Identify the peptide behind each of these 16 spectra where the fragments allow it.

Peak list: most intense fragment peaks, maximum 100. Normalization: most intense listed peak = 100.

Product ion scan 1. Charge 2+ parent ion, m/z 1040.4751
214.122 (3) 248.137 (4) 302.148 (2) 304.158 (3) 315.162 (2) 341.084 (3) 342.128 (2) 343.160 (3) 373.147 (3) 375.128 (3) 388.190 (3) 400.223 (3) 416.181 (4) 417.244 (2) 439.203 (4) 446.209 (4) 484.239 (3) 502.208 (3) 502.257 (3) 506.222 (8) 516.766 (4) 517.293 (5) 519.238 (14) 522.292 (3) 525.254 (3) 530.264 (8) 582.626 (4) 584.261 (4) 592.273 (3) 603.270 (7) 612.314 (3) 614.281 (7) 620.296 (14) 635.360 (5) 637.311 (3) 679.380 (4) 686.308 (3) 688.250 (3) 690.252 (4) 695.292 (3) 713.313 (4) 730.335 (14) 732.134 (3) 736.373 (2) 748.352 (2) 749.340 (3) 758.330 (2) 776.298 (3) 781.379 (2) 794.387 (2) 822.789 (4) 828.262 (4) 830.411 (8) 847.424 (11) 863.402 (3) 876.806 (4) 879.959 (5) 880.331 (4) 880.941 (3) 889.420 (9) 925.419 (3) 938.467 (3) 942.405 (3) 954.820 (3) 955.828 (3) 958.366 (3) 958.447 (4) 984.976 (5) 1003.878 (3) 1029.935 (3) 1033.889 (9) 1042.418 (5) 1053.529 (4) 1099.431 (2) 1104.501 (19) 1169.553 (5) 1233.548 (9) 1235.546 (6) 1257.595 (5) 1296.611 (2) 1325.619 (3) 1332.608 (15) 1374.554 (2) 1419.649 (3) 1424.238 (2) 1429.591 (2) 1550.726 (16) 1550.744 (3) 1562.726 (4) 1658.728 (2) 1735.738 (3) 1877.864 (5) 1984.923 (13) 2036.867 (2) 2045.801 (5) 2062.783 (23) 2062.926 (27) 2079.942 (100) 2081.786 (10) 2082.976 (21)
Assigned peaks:
y2	304.158
y3	417.244
y5	635.360
y10	1104.501
y11	1233.548
y12	1332.608
y14++	781.379
y17	1877.864
b5	519.238
b6	620.296
b7	748.352
b8	847.424
b13	1374.554
y3-NH3	400.223
y15-NH3	1658.728
b5-NH3	502.208
b6-NH3	603.270
b7-H2O	730.335
b9-H2O	958.447
Interpretation: TTTTNTQVEGD(-18.01)DEAAFLER
Assignment confidence: unlikely
Alternative assignments: TTTTNTQVEGDD(-18.01)EAAFLER (unlikely); TTTTNTQVEGDDE(-18.01)AAFLER (unlikely)
Too few site-determining ions to place the modification firmly.

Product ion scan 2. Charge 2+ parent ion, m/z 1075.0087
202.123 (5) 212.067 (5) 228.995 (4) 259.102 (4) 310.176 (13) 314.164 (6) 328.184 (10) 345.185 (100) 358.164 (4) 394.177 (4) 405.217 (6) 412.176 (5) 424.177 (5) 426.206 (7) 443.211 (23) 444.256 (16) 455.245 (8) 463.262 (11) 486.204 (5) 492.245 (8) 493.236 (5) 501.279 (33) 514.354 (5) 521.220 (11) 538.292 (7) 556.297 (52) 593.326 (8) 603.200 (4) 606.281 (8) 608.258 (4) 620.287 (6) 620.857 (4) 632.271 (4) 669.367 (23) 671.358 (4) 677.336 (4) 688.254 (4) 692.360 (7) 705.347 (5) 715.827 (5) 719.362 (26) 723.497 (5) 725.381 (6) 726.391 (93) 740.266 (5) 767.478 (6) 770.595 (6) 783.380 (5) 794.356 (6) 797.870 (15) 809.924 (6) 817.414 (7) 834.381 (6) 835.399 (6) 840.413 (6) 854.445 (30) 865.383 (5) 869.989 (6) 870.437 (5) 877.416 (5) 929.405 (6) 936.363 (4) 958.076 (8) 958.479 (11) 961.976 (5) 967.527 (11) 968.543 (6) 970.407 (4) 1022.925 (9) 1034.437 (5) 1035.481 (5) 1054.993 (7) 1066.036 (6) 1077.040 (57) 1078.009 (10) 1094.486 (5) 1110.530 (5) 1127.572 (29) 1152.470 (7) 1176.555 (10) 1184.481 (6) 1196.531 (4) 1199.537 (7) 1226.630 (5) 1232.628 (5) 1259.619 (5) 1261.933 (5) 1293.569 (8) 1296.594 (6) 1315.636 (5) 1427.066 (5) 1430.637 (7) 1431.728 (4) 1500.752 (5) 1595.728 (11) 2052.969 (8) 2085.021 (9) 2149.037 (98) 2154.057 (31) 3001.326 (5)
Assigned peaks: -
Interpretation: none found

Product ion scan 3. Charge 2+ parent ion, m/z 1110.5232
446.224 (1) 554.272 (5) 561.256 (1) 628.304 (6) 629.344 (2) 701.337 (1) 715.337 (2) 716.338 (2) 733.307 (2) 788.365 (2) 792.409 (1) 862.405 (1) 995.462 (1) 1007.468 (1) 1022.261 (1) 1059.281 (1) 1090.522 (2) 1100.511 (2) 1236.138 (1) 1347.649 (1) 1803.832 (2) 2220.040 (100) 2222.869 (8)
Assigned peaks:
y6	628.304
y7	715.337
y8	862.405
y10	1090.522
y16	1803.832
b5	554.272
b6	701.337
b7	788.365
y19-NH3++	1007.468
precursor	2220.040
Interpretation: (+26.02)-YGGLHFSDQVEVFSPPGSDR
Assignment confidence: possible

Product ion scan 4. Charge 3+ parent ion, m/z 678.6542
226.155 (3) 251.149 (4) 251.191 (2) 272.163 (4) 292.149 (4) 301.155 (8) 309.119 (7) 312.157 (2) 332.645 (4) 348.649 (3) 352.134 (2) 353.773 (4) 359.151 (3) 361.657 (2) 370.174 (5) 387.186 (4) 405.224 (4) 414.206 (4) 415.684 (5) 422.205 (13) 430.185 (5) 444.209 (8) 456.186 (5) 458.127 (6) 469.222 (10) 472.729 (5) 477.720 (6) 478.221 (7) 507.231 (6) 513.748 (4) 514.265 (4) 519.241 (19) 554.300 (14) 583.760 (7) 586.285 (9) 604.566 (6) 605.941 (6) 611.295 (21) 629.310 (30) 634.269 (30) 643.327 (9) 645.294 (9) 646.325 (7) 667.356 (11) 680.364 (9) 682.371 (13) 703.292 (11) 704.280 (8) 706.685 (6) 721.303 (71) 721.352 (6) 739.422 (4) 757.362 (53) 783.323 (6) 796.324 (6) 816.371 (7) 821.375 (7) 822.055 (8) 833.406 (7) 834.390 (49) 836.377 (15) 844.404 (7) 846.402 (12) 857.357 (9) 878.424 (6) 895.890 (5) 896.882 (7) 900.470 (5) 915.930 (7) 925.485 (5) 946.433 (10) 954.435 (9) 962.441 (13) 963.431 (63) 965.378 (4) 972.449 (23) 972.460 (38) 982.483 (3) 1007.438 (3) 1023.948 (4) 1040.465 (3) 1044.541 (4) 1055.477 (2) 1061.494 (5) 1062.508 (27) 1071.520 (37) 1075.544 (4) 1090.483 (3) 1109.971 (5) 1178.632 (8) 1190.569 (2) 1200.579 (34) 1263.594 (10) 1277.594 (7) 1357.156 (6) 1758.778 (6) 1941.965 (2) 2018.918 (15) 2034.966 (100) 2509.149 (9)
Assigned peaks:
y4	519.241
y5	634.269
y6	721.303
y7	834.390
y8	963.431
y9	1062.508
y10	1190.569
y11	1277.594
b2	251.149
b6	629.310
b7	757.362
b8	844.404
b9	972.449
b10	1071.520
b11	1200.579
b16	1758.778
y3-NH3	387.186
y5-NH3++	309.119
y6-H2O	703.292
y6-NH3	704.280
y7-H2O	816.371
b6-H2O	611.295
b7-H2O++	370.174
b9-H2O	954.435
b9-H2O++	477.720
b9-NH3++	478.221
int(SQVE)	444.209
Interpretation: IHSGSFQSQVELSN(+0.98)DQEK
Assignment confidence: confident
Error: +3.4 ppm; Bonds covered: 11 of 17

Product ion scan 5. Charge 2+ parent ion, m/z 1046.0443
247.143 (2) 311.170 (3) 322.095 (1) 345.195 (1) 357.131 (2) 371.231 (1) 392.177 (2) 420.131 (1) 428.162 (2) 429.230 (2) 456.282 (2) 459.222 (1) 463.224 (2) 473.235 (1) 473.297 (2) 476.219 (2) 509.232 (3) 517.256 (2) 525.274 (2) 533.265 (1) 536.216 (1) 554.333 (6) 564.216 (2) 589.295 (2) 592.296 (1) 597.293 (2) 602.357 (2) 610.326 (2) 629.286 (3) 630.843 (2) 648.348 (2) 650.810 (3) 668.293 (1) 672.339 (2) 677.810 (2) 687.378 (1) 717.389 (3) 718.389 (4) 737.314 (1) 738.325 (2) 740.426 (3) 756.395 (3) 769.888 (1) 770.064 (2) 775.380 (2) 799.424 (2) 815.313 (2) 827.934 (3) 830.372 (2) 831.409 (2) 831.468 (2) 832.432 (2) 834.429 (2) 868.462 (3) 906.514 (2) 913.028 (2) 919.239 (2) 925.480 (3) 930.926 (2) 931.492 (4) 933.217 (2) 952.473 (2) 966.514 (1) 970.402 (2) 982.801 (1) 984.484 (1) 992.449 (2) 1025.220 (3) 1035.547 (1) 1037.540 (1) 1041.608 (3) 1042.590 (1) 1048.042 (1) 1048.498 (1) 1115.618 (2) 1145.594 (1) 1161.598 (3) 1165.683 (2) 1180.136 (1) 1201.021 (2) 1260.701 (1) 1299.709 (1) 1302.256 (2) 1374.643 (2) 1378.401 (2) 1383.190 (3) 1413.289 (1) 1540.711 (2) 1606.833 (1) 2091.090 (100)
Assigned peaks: -
Interpretation: none found

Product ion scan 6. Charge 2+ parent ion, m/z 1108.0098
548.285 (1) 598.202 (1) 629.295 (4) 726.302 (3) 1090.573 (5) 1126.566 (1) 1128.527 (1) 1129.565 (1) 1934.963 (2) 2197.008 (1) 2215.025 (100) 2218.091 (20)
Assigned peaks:
y4	548.285
y17	1934.963
b5	598.202
b6	726.302
precursor	2215.025
Interpretation: C(+39.99)HPGYKPTTDEPTTVIC(+57.02)QK
Assignment confidence: possible

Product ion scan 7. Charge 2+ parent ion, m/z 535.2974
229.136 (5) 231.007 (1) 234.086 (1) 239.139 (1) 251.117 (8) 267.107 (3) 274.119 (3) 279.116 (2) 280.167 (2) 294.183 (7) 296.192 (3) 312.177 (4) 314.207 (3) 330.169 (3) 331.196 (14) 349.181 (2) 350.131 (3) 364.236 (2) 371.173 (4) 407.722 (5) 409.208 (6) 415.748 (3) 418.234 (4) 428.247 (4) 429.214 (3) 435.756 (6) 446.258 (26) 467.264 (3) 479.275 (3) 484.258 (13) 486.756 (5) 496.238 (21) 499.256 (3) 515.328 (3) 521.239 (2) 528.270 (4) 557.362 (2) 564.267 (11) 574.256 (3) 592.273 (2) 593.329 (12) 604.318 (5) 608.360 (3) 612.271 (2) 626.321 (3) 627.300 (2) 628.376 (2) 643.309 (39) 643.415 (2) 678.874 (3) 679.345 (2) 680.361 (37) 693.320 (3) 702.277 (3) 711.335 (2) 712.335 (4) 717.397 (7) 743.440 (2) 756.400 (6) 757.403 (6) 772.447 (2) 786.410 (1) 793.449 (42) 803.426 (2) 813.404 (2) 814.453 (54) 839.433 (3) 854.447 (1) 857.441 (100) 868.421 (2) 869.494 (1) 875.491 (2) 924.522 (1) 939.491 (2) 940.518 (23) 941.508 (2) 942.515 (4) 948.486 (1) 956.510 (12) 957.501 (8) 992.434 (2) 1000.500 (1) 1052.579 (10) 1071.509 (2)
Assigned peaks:
y2	294.183
y3	409.208
y4	496.238
y5	643.309
y6	756.400
y7	857.441
y8	956.510
b3	314.207
y7-H2O	839.433
y8-NH3	939.491
Interpretation: IVTLFSDFK
Assignment confidence: confident
Error: -5.0 ppm; Bonds covered: 7 of 8

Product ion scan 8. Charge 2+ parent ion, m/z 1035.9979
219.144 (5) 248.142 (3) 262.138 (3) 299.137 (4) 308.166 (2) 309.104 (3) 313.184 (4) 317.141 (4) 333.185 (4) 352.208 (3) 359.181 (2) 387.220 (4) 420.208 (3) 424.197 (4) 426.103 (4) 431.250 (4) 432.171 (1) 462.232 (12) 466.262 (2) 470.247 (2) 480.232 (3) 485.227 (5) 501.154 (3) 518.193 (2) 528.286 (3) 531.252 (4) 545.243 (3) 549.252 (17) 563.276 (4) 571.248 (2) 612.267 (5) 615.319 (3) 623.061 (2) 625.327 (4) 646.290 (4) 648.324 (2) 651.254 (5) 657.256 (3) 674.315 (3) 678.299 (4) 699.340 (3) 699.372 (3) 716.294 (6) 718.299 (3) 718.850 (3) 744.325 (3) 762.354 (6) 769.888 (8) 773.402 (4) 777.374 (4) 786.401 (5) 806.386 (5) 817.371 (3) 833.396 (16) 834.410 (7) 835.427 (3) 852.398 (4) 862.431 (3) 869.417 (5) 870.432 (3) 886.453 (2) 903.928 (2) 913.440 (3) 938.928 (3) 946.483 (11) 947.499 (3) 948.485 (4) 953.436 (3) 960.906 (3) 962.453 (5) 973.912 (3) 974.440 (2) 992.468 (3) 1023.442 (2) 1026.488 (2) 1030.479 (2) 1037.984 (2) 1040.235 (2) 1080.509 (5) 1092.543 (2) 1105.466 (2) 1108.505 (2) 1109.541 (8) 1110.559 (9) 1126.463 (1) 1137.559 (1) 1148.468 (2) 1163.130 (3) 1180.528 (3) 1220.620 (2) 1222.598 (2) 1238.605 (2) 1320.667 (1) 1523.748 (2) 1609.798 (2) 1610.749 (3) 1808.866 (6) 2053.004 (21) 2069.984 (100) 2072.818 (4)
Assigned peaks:
y2	262.138
y4	420.208
y5	549.252
y6	648.324
y7	762.354
y8	833.396
y9	946.483
y10	1109.541
y15	1609.798
y16++	869.417
b4	462.232
b5	563.276
b6	678.299
b9	962.453
b11	1238.605
y17-H2O++	903.928
b7-NH3	718.299
b10-NH3	1108.505
a2	219.144
int(SQT)	317.141
int(SQTN(+0.98))	432.171
Interpretation: FVSQTN(+0.98)GNLYIANVEASDK
Assignment confidence: confident
Error: -4.5 ppm; Bonds covered: 12 of 18

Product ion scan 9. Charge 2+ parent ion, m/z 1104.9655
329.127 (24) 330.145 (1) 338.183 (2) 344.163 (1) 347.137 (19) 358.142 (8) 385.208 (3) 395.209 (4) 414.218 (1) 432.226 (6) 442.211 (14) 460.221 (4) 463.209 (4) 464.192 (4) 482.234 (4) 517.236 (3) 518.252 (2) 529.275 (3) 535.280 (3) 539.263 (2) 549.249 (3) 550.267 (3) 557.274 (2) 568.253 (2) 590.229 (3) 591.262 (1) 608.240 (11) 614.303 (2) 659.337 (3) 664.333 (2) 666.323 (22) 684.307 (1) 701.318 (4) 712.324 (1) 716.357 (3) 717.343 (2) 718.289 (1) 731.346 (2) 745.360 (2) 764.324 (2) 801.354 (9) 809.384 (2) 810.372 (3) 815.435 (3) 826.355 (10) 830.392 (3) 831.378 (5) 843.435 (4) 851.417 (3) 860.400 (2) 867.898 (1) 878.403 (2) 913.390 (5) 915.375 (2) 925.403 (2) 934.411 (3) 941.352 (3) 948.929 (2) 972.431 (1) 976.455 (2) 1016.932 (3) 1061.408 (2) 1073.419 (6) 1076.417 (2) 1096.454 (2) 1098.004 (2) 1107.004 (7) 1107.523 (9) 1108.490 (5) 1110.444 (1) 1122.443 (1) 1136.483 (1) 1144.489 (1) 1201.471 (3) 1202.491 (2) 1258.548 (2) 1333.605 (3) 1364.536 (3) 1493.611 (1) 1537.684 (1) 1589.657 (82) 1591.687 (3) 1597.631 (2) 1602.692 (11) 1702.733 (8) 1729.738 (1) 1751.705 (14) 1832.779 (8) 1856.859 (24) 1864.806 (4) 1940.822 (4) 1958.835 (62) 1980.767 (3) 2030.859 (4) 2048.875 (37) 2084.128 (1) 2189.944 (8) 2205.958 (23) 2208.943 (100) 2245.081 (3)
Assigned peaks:
y6	712.324
y7	809.384
y12	1258.548
y15++	801.354
y18	1958.835
b5	608.240
y18-H2O	1940.822
b3-H2O	330.145
b5-H2O	590.229
precursor-NH3++	1096.454
precursor	2208.943
Interpretation: SYPMEPM(+15.99)VN(+0.98)GGGYPYESASR
Assignment confidence: unlikely

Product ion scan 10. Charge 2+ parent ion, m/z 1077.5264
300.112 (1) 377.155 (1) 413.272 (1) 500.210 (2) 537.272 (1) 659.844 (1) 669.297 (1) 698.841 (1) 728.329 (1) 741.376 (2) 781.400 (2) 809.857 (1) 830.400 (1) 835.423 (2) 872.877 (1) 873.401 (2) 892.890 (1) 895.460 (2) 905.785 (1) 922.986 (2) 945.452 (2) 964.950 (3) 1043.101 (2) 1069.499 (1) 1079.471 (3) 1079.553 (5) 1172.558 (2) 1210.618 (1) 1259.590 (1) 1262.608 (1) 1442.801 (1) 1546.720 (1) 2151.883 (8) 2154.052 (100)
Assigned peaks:
y6	669.297
y8	945.452
y10	1172.558
y11	1259.590
y12++	698.841
b4	413.272
b8	895.460
precursor	2154.052
Interpretation: LISVDTEHSNIYLQN(-17.03)GPDR
Assignment confidence: unlikely
Alternative assignments: LISVDTEHSNIYLQ(-17.03)NGPDR (unlikely); LISVDTEHSN(-17.03)IYLQNGPDR (unlikely)
Too few site-determining ions to place the modification firmly.

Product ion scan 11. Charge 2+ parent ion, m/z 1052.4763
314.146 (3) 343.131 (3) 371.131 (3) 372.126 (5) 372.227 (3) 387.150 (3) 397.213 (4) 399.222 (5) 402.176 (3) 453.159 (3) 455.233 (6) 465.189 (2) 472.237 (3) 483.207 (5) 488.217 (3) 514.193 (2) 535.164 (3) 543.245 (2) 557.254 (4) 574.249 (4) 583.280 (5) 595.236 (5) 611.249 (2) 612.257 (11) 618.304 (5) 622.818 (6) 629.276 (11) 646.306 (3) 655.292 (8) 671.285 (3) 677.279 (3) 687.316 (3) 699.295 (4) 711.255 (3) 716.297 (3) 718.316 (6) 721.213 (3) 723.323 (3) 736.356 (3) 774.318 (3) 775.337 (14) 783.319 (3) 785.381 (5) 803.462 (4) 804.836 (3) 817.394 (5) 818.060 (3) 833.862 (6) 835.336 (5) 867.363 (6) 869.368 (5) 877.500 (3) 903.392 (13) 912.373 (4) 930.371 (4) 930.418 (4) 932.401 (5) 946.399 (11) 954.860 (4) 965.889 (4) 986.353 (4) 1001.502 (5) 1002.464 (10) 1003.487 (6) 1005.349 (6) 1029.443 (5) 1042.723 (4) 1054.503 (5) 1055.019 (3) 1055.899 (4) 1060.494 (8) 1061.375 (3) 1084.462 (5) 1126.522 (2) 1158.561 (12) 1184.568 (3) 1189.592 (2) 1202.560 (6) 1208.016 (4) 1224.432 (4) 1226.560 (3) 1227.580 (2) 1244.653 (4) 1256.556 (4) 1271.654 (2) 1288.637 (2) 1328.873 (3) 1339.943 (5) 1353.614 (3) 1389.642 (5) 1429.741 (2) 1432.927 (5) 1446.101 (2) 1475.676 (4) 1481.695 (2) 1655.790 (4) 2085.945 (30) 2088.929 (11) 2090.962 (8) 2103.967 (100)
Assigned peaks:
y3	314.146
y7	718.316
y8	775.337
y9	903.392
y10	1002.464
y12	1158.561
y15	1475.676
b3	387.150
b5	629.276
b8	946.399
b4-NH3	483.207
b5-NH3	612.257
Interpretation: QEELESTEVGVQGGAFEGTH
Assignment confidence: probable
Error: -0.6 ppm; Bonds covered: 8 of 19

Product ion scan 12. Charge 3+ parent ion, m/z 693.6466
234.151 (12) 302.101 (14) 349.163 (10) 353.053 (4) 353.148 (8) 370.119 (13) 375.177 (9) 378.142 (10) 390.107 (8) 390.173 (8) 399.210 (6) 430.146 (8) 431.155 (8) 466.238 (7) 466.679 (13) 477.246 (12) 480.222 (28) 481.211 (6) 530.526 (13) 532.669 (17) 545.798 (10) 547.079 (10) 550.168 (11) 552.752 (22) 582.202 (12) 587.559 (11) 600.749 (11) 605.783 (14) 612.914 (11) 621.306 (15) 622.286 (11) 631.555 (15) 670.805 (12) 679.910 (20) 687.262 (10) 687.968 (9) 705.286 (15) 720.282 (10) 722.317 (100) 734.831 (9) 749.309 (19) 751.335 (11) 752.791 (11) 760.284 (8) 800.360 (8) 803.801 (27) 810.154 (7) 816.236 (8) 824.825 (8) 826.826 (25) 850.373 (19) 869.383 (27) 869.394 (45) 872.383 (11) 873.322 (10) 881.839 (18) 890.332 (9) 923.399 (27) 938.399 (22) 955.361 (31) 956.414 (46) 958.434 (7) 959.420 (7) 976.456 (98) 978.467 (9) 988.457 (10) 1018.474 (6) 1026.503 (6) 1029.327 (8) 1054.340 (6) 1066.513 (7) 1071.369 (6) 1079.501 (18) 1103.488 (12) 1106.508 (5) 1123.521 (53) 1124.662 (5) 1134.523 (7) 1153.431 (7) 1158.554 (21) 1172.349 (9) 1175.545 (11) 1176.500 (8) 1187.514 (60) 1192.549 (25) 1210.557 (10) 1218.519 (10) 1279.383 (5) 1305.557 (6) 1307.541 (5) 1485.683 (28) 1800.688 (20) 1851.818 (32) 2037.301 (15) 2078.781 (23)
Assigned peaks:
y4	480.222
y6	722.317
y7	869.383
y8	956.414
y9	1103.488
y10	1218.519
y11	1305.557
y16	1851.818
b4	466.238
b9	976.456
b10	1123.521
b11	1210.557
b11++	605.783
b13	1485.683
b14++	800.360
b16++	923.399
y6-NH3	705.286
y6-NH3++	353.148
y8-H2O	938.399
y10-H2O++	600.749
b9-H2O	958.434
b9-NH3	959.420
b10-NH3	1106.508
b11-H2O	1192.549
b12-NH3++	670.805
b13-NH3++	734.831
precursor-NH3+++	687.968
int(HNP)	349.163
Interpretation: NLTHNPPSDFSFQNMN(+0.98)SK
Assignment confidence: probable
Alternative assignments: NLTHNPPSDFSFQN(+0.98)MNSK (unlikely)
Too few site-determining ions to place the modification firmly.
Error: +0.8 ppm; Bonds covered: 11 of 17

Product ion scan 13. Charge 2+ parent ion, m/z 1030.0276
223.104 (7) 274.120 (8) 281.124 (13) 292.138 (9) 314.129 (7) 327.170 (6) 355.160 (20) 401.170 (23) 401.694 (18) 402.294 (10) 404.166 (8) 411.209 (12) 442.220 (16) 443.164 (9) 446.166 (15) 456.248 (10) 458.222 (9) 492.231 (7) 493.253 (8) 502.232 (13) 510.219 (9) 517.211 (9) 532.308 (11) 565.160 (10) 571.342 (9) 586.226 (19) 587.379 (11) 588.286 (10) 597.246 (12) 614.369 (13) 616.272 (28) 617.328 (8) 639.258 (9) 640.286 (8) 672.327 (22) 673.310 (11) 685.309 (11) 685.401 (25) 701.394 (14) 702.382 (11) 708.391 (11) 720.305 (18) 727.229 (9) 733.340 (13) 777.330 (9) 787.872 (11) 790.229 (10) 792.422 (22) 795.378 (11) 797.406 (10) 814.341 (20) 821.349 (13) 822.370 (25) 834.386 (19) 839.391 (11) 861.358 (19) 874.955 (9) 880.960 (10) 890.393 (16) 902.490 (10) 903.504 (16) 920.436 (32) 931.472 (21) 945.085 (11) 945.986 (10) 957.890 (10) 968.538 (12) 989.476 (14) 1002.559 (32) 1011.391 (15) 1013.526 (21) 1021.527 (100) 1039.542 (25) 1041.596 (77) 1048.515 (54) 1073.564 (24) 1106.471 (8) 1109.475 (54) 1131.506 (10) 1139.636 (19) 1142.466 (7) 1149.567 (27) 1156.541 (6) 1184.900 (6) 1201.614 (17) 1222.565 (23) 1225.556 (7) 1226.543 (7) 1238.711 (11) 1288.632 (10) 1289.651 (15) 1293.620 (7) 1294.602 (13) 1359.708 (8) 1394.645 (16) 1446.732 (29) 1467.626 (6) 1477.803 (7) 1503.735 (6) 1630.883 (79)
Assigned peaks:
y6	614.369
y7	685.401
y9	903.504
y10	1002.559
y11	1139.636
y12	1238.711
y16	1630.883
y18++	945.986
b7	720.305
b8	821.349
b9	920.436
b11	1156.541
precursor-NH3++	1021.527
int(GPH)	292.138
Interpretation: PAMEGPHTVHVAFAGAPITR
Assignment confidence: probable
Error: -3.0 ppm; Bonds covered: 9 of 19

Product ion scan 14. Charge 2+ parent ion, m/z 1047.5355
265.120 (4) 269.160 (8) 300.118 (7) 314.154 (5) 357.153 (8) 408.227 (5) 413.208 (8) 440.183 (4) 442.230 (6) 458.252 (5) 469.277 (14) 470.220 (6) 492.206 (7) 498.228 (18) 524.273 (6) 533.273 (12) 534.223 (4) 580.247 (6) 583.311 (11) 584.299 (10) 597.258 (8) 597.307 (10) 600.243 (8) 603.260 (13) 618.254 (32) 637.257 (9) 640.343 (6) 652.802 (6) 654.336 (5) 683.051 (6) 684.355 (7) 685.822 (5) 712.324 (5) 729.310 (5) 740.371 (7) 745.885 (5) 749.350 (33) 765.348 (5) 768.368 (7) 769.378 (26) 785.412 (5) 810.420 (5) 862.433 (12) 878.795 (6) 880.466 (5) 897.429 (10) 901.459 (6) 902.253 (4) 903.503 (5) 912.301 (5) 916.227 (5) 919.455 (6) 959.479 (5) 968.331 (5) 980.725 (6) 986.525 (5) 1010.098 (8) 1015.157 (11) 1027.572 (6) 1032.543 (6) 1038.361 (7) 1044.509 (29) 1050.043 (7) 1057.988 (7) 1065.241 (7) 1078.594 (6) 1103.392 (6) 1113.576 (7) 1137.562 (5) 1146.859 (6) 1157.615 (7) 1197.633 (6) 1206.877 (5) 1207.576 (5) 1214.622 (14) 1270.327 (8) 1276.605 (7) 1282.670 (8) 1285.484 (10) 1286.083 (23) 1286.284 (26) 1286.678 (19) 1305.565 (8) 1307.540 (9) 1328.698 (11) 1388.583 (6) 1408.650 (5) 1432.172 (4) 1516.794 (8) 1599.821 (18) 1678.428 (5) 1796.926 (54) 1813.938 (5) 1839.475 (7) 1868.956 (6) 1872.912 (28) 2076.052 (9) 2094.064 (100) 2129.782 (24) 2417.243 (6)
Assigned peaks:
y2	269.160
y4	469.277
y5	584.299
y7	769.378
y8	897.429
y9	1044.509
y10	1157.615
y11	1214.622
y17	1796.926
b6	597.258
b12	1197.633
b5-H2O	492.206
b8-H2O	749.350
b9-H2O	862.433
b10-H2O	919.455
b11-H2O	1032.543
precursor	2094.064
int(PDS)	300.118
int(PDSGLL)	583.311
Interpretation: EPAPDSGLLGLFQGQN(+0.98)SLLH
Assignment confidence: likely
Alternative assignments: EPAPDSGLLGLFQGQ(+0.98)NSLLH (unlikely)
Too few site-determining ions to place the modification firmly.

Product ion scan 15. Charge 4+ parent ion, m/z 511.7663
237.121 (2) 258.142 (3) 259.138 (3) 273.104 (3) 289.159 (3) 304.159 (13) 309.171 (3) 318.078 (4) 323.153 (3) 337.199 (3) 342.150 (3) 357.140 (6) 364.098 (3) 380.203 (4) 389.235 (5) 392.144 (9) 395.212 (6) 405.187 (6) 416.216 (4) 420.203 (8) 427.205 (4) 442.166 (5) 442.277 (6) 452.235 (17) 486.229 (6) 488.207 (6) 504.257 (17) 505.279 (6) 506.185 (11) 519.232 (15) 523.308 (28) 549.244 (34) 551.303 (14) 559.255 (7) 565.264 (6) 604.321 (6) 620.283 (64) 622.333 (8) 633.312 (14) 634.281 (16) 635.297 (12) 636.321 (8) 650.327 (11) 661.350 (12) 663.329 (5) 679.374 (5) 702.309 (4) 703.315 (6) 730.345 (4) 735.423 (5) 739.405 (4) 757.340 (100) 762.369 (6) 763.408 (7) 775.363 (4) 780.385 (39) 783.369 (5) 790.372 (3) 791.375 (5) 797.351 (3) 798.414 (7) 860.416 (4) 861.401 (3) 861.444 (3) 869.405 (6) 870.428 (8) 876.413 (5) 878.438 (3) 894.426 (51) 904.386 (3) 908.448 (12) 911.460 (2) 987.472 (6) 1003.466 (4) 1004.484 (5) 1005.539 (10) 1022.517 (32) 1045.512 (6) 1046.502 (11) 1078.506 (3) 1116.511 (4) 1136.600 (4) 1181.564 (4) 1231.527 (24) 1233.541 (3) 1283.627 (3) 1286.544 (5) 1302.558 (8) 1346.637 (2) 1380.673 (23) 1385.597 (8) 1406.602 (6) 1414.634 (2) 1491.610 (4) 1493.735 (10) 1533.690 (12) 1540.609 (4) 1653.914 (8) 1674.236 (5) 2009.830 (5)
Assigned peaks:
y2	304.159
y5	633.312
y6	780.385
y7	908.448
y8	1045.512
y10	1283.627
y11	1380.673
y12	1493.735
b3	395.212
b4	452.235
b5	551.303
b10	1136.600
y6-H2O	762.369
a5	523.308
precursor++	1022.517
Interpretation: RHTGVIPTHHQFITN(+0.98)ER
Assignment confidence: probable
Error: -1.8 ppm; Bonds covered: 10 of 16

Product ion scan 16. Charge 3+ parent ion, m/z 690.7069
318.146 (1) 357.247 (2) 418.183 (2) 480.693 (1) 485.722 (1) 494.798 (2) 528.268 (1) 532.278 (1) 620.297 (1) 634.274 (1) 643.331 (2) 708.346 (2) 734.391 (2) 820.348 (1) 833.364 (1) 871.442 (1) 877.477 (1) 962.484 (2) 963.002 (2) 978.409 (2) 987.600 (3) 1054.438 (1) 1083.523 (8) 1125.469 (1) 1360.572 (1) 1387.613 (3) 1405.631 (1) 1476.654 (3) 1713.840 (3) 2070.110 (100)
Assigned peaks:
y3	357.247
y9	987.600
b3	418.183
b5	643.331
b8++	485.722
b9	1083.523
b15	1713.840
b17++	962.484
Interpretation: RTC(+57.02)PKPDDLPFSTVVPLK
Assignment confidence: probable
Error: +0.4 ppm; Bonds covered: 6 of 17

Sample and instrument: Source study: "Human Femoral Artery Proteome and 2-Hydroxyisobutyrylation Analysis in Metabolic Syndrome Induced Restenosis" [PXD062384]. Sample from Homo sapiens. The study examines how metabolic syndrome relates to restenosis after stenting in peripheral arterial disease, profiling the proteome and lysine 2-hydroxyisobutyrylation (Khib) in human femoral artery tissue. Whole-proteome and Khib-modified peptide analyses were performed on restenotic vessels from patients with and without metabolic syndrome. Enzymatic digestion was performed using trypsin. Spectra were acquired on timsTOF Pro. Fragments with a clear isotope pattern were recalculated as singly charged ions.